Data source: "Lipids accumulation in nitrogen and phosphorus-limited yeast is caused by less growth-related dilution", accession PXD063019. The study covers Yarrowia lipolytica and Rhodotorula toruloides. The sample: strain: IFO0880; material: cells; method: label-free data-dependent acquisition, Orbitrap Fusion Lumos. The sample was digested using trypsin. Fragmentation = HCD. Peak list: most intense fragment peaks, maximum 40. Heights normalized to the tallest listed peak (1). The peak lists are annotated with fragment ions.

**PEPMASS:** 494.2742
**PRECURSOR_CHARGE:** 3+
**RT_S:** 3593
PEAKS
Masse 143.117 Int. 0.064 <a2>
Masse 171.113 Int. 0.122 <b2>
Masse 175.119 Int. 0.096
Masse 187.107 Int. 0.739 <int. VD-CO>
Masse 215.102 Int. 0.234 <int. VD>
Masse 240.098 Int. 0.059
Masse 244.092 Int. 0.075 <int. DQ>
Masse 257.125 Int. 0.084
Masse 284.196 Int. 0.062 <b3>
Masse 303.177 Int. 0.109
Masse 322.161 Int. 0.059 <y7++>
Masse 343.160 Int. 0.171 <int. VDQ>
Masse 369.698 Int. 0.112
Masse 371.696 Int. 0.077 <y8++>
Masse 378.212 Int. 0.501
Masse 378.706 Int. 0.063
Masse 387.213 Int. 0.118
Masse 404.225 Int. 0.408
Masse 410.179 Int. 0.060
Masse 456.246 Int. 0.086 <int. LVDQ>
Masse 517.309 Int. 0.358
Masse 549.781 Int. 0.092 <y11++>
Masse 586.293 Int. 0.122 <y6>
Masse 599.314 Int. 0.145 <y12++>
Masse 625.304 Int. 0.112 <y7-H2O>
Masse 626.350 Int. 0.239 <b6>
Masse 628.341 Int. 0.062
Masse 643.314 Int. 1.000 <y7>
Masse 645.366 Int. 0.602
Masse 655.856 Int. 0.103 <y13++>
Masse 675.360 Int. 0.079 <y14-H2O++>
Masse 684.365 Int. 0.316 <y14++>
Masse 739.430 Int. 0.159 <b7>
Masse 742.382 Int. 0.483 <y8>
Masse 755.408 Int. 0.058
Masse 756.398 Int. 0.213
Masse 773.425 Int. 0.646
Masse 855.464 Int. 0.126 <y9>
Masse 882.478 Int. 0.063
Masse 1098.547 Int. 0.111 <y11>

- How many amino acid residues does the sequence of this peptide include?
  Residues: 15.

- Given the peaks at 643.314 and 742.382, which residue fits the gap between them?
  The residue mass of valine (V) is 99.068, which matches the gap of 99.068.

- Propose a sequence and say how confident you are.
  IGLVDQLVGGTGHSK (high)

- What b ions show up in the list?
  b2, b3, b6 and b7.

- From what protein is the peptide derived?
  ATP-dependent RNA helicase (FGENESH: predicted gene_7.208, A0A0K3CH85, Rhodotorula toruloides), residues 819 to 833 (other genes whose proteins hold it: 2).

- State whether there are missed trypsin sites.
  There are none.

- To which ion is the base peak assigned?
  m/z 643.314 corresponds to y7, i.e. the last 7 residues (GGTGHSK), charge 1+.